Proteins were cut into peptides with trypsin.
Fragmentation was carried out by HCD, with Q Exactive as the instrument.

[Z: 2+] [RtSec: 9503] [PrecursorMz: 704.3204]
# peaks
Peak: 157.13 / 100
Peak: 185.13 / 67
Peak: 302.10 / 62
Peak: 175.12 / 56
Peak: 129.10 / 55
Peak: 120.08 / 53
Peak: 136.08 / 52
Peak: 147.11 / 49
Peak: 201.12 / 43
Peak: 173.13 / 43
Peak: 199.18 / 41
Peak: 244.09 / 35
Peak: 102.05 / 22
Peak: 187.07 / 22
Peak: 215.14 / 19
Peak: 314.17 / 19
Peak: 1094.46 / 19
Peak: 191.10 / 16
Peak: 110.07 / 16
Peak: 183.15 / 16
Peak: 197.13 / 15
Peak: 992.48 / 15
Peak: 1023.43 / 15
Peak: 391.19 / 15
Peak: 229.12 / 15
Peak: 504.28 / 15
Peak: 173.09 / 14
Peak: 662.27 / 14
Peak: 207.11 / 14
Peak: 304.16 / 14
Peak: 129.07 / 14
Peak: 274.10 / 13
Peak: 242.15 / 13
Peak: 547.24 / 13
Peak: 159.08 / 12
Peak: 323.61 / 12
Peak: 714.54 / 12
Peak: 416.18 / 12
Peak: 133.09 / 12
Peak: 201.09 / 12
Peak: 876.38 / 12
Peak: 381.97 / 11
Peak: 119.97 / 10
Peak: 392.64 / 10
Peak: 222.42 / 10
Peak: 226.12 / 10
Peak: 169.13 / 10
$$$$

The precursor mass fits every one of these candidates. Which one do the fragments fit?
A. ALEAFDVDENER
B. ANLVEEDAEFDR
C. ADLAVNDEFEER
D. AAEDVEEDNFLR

It is A, ALEAFDVDENER.

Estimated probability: 99%
Annotation: 175.12: y1 +R, 304.16: y2 +E, 547.24: y4 +EN, 662.27: y5 +D, 876.38: y7 +DV, 1023.43: y8 +F, 1094.46: y9 +A, 185.13: b2 +AL, 314.17: b3 +E, 157.13: a2, 102.05: imm E, 120.08: imm F